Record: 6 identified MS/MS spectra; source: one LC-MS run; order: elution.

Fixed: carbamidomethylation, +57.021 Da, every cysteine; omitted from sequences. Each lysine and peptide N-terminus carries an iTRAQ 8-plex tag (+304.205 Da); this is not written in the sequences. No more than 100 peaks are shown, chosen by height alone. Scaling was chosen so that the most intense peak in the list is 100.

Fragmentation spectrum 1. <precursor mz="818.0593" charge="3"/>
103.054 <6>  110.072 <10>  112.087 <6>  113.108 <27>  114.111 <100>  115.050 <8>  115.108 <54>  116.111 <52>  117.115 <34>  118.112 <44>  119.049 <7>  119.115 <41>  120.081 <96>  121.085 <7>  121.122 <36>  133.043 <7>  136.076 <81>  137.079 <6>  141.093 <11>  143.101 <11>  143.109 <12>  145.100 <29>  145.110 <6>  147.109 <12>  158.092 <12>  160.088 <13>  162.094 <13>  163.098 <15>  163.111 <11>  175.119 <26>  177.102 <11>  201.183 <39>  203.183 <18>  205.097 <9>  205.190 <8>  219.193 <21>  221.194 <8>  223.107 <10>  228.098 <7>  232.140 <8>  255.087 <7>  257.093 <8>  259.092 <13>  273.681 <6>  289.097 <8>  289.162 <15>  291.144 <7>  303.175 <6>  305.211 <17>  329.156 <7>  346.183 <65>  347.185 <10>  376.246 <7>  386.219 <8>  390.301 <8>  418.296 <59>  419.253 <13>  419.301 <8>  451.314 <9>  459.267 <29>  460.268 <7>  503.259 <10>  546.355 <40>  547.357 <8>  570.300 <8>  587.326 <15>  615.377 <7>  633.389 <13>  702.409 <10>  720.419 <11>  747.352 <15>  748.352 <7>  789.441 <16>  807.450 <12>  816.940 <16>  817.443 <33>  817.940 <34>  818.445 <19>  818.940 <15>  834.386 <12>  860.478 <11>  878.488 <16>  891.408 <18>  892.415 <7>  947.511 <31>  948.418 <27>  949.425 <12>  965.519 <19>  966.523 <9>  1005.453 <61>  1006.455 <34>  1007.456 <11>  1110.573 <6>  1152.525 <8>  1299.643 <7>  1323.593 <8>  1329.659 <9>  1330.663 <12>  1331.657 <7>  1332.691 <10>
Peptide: LQSSSASYGGGFGGGSCQLGGGR at M+1
Confidence in the match: 99%
Formula: C94[13C]7H159N32[15N]O36S
Assigned peaks:
* 114.111 = tag reporter
* 136.076 = immonium Y
* 346.183 = y4
* 1005.453 = y11
* 418.296 = b1
* 115.108 = tag reporter
* 116.111 = tag reporter
* 118.112 = tag reporter
* 119.115 = tag reporter
* 546.355 = b2
* 121.122 = tag reporter
* 1006.455 = y11 13C
* 117.115 = tag reporter
* 947.511 = b7-H2O
* 459.267 = y5
* 113.108 = tag reporter
* 175.119 = y1
* 965.519 = b7
* 891.408 = y9
* 305.211 = tag ion
* 789.441 = b5-H2O
* 878.488 = b6
* 747.352 = y7
* 587.326 = y6
* 289.162 = y3
* 633.389 = b3
* 834.386 = y8
* 158.092 = y1-NH3
* 807.450 = b5
* 177.102 = int(GF-CO)
* 1007.456 = y11 13C2
* 860.478 = b6-H2O
* 720.419 = b4
* 347.185 = y4 13C
* 702.409 = b4-H2O
* 205.097 = int(GF)
* 966.523 = b7 13C
* 115.050 = int(GG)
* 1323.593 = y15
* 390.301 = a1
* 1152.525 = y12
* 289.097 = int(CQ)
* 570.300 = y6-NH3
* 547.357 = b2 13C
* 232.140 = y2
* 419.301 = b1 13C
* 892.415 = y9 13C
* 133.043 = immonium C(cam)
* 460.268 = y5 13C
* 748.352 = y7 13C
* 1299.643 = b11
* 329.156 = y4-NH3
* 615.377 = b3-H2O
* 137.079 = immonium Y 13C
* 1110.573 = b8-H2O
* 112.087 = immonium R-NH3

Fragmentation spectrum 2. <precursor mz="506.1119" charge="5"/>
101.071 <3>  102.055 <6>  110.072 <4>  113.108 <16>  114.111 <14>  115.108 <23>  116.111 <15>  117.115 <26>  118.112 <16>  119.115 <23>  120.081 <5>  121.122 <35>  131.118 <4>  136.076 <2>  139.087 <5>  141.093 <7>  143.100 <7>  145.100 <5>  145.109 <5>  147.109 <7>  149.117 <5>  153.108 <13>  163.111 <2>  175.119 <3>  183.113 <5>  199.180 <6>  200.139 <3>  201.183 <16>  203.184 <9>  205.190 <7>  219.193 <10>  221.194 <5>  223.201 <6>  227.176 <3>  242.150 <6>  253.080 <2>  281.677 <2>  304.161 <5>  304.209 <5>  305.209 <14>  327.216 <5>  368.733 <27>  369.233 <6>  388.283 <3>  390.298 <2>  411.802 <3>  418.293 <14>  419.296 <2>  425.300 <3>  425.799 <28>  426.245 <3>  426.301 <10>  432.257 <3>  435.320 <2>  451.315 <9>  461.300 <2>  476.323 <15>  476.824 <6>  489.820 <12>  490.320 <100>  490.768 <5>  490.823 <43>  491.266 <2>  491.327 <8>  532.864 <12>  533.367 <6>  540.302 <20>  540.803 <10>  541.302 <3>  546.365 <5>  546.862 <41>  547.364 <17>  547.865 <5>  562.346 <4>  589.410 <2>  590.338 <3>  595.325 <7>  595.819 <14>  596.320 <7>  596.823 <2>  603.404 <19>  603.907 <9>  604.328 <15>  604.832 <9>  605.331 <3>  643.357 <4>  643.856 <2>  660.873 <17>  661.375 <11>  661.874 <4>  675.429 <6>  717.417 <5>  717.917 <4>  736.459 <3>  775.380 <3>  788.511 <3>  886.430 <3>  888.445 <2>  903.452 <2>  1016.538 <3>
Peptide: LKEILLQVEDERK at M+1
Confidence in the match: 99%
Formula: C92[13C]21H197N28[15N]3O32
Assigned peaks:
* 490.320 = b3^2
* 490.823 = b3^2 13C
* 546.862 = b4^2
* 121.122 = tag reporter
* 425.799 = b2^2
* 368.733 = y3^2
* 117.115 = tag reporter
* 115.108 = tag reporter
* 119.115 = tag reporter
* 540.302 = y6^2
* 603.404 = b5^2
* 660.873 = y8^2
* 547.364 = b4^2 13C
* 113.108 = tag reporter
* 118.112 = tag reporter
* 116.111 = tag reporter
* 604.328 = y7^2
* 418.293 = b1
* 595.819 = y7-NH3^2
* 305.209 = tag ion
* 114.111 = tag reporter
* 661.375 = y8^2 13C
* 426.301 = b2^2 13C
* 540.803 = y6^2 13C
* 604.832 = y7^2 13C
* 603.907 = b5^2 13C
* 451.315 = y1
* 491.327 = b3^2 13C2
* 596.320 = y7-NH3^2 13C
* 595.325 = y7-H2O^2
* 102.055 = immonium E
* 369.233 = y3^2 13C
* 199.180 = int(IL-CO)
* 675.429 = int(KEI)
* 242.150 = int(LQ)
* 547.865 = b4^2 13C2
* 304.209 = y2^2
* 717.417 = y9^2
* 490.768 = y5^2
* 717.917 = y9^2 13C
* 562.346 = int(KE)
* 661.874 = y8^2 13C2
* 541.302 = y6^2 13C2
* 605.331 = y7^2 13C2
* 426.245 = y4^2
* 788.511 = int(KEIL)
* 736.459 = y3
* 101.071 = immonium Q
* 227.176 = int(IL)
* 419.296 = b1 13C
* 589.410 = y2-H2O
* 390.298 = a1
* 596.823 = y7-NH3^2 13C2
* 491.266 = y5^2 13C

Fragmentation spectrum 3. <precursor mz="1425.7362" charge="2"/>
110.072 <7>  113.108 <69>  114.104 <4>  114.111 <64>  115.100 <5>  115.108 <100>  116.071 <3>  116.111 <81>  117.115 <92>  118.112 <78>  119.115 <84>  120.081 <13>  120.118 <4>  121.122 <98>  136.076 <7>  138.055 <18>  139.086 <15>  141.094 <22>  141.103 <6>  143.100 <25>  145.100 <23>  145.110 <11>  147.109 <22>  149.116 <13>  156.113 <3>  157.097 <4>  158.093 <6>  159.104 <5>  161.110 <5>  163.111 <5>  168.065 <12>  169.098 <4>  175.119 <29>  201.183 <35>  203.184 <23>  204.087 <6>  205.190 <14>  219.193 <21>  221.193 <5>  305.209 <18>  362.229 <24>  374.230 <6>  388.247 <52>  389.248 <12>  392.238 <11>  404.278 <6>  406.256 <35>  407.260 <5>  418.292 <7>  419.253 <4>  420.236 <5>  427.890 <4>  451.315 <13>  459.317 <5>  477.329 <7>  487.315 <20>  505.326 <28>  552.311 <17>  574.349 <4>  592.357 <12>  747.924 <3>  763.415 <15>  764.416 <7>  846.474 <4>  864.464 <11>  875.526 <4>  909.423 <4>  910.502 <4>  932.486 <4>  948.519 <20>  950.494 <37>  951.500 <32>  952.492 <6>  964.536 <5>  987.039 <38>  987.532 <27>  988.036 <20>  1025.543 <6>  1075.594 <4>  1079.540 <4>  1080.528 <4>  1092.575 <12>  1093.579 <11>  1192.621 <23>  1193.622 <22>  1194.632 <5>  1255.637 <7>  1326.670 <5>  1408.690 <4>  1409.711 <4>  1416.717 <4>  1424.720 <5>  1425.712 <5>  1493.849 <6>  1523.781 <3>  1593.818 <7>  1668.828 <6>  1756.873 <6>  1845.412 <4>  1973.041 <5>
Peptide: TVSGNTVEYALTDLEPATEYTLR at M+3
Confidence in the match: 99%
Formula: C118[13C]7H199N30[15N]O44
Assigned peaks:
* 115.108 = tag reporter
* 121.122 = tag reporter
* 117.115 = tag reporter
* 119.115 = tag reporter
* 116.111 = tag reporter
* 118.112 = tag reporter
* 113.108 = tag reporter
* 114.111 = tag reporter
* 950.494 = y8
* 406.256 = b1
* 951.500 = y8 13C
* 175.119 = y1
* 505.326 = b2
* 1192.621 = y10
* 1193.622 = y10 13C
* 487.315 = b2-H2O
* 305.209 = tag ion
* 552.311 = y4
* 763.415 = b5
* 1092.575 = b8
* 592.357 = b3
* 864.464 = b6
* 1093.579 = b8 13C
* 136.076 = immonium Y
* 764.416 = b5 13C
* 477.329 = a2
* 1255.637 = b9
* 158.093 = y1-NH3
* 1326.670 = b10
* 407.260 = b1 13C
* 1194.632 = y10 13C2
* 1079.540 = y9
* 114.104 = tag reporter
* 1408.690 = y12
* 932.486 = y8-H2O
* 574.349 = b3-H2O
* 120.118 = tag reporter
* 846.474 = b6-H2O
* 1523.781 = b12-NH3

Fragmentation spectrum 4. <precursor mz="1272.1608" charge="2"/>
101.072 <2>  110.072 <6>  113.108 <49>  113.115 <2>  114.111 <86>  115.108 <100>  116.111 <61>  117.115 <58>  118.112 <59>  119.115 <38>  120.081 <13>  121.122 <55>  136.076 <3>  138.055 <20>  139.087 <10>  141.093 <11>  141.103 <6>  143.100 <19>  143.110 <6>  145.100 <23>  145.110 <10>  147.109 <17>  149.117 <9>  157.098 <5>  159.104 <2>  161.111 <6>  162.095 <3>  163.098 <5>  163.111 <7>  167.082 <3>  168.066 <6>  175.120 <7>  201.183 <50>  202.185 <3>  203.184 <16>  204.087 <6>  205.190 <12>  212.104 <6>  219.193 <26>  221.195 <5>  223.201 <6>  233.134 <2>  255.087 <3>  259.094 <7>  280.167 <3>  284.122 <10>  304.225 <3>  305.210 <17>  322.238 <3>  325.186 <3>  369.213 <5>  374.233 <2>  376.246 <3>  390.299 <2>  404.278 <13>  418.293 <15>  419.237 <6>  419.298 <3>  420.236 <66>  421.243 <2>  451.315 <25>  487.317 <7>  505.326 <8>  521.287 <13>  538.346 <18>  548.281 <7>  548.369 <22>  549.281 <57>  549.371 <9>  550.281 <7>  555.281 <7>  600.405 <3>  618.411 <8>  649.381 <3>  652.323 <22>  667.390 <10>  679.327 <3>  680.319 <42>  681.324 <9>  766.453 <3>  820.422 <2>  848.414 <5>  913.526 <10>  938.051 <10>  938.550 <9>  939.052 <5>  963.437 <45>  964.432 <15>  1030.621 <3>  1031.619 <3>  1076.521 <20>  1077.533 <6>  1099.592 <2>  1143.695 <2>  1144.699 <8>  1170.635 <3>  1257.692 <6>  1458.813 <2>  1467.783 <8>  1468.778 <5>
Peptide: DEMPADLPSLAADFVESK
Confidence in the match: 99%
Formula: C98[13C]14H179N25[15N]2O37S
Assigned peaks:
* 115.108 = tag reporter
* 114.111 = tag reporter
* 420.236 = b1
* 116.111 = tag reporter
* 118.112 = tag reporter
* 117.115 = tag reporter
* 549.281 = b2
* 121.122 = tag reporter
* 113.108 = tag reporter
* 963.437 = b6
* 680.319 = b3
* 119.115 = tag reporter
* 451.315 = y1
* 652.323 = a3
* 1076.521 = b7
* 538.346 = y2
* 305.210 = tag ion
* 521.287 = a2
* 913.526 = y5
* 284.122 = int(PAD)
* 667.390 = y3
* 681.324 = b3 13C
* 1467.783 = y11
* 550.281 = b2 13C
* 1077.533 = b7 13C
* 848.414 = b5
* 1468.778 = y11 13C
* 369.213 = int(PSLA)
* 766.453 = y4
* 1170.635 = y8
* 649.381 = y3-H2O
* 113.115 = tag reporter
* 421.243 = b1 13C
* 1099.592 = y7

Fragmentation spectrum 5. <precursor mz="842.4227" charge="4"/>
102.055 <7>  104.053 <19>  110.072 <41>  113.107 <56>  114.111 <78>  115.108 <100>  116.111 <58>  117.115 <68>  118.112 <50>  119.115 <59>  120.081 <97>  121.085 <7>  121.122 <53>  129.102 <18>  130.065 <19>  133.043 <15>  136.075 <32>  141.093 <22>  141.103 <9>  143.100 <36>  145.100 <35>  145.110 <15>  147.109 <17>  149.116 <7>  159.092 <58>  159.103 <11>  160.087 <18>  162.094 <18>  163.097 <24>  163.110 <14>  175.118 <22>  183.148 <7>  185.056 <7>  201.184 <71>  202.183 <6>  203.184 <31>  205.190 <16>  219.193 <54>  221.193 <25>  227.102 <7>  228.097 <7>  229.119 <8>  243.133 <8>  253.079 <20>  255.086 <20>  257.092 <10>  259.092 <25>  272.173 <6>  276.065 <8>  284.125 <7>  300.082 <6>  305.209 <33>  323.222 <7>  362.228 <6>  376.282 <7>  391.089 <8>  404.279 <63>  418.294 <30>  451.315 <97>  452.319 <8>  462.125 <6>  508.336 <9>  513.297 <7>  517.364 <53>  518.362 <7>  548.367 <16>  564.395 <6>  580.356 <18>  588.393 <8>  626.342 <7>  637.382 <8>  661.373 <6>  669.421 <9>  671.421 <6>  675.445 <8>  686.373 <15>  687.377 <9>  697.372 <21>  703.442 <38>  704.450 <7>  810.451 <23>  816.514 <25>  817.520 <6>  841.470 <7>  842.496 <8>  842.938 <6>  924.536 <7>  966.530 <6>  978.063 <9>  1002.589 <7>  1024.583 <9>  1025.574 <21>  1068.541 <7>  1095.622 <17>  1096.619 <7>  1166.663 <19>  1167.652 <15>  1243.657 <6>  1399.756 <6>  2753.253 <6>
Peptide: VLWLADCDVSDSSCSSLAATLLANHSLR at M+1
Confidence in the match: 99%
Formula: C136[13C]7H233N40[15N]O48S2
Assigned peaks:
* 115.108 = tag reporter
* 114.111 = tag reporter
* 117.115 = tag reporter
* 404.279 = b1
* 119.115 = tag reporter
* 159.092 = immonium W
* 116.111 = tag reporter
* 113.107 = tag reporter
* 121.122 = tag reporter
* 517.364 = b2
* 118.112 = tag reporter
* 110.072 = immonium H
* 703.442 = b3
* 305.209 = tag ion
* 816.514 = b4
* 810.451 = y7
* 175.118 = y1
* 697.372 = y6
* 1166.663 = y11
* 1095.622 = y10
* 133.043 = immonium C(cam)
* 1024.583 = y9
* 391.089 = int(DCD)
* 675.445 = a3
* 518.362 = b2 13C
* 704.450 = b3 13C
* 1096.619 = y10 13C
* 626.342 = y5
* 376.282 = a1
* 1002.589 = b6
* 817.520 = b4 13C
* 462.125 = int(ADCD)

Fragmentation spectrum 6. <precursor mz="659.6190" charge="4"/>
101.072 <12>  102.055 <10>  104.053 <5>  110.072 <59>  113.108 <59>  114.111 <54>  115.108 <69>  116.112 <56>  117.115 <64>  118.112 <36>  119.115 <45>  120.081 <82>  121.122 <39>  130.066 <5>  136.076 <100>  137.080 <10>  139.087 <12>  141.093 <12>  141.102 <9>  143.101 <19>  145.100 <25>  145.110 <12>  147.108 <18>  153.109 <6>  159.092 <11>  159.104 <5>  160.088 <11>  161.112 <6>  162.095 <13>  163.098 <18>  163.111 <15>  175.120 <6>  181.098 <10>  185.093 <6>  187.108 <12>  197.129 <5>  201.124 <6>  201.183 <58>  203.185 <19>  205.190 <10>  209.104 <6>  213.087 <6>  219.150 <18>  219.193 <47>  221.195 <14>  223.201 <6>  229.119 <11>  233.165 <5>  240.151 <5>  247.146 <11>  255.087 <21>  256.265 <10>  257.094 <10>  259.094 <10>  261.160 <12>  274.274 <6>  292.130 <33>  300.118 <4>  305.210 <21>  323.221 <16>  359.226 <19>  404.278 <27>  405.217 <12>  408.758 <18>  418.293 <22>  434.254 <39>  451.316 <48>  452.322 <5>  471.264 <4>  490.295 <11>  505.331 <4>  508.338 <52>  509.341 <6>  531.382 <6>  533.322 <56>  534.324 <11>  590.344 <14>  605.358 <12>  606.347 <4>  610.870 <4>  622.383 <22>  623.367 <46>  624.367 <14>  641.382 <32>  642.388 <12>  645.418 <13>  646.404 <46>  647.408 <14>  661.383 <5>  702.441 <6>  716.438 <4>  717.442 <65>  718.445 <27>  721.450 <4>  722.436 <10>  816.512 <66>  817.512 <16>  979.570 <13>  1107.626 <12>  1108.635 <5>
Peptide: EVIAVYQLFVETTDVN[Deamidated]GK at M+1
Confidence in the match: 90%
Formula: C106[13C]14H192N26[15N]2O37
Assigned peaks:
* 136.076 = immonium Y
* 115.108 = tag reporter
* 816.512 = b5
* 717.442 = b4
* 117.115 = tag reporter
* 113.108 = tag reporter
* 116.112 = tag reporter
* 533.322 = b2
* 114.111 = tag reporter
* 508.338 = y2
* 451.316 = y1
* 646.404 = b3
* 623.367 = y3
* 119.115 = tag reporter
* 121.122 = tag reporter
* 434.254 = b1
* 118.112 = tag reporter
* 718.445 = b4 13C
* 305.210 = tag ion
* 817.512 = b5 13C
* 647.408 = b3 13C
* 624.367 = y3 13C
* 979.570 = b6
* 605.358 = y3-H2O
* 101.072 = immonium Q
* 1107.626 = b7
* 534.324 = b2 13C
* 137.080 = immonium Y 13C
* 102.055 = immonium E
* 722.436 = y4
* 509.341 = y2 13C
* 452.322 = y1 13C
* 1108.635 = b7 13C
* 505.331 = a2
* 606.347 = y3-NH3

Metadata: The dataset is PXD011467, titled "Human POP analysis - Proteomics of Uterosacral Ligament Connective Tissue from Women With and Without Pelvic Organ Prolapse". This sample is of Homo sapiens origin. Experimental condition: material: uterosacral ligament connective tissue. Protease for the digest: trypsin. For these measurements the instrument was Q Exactive.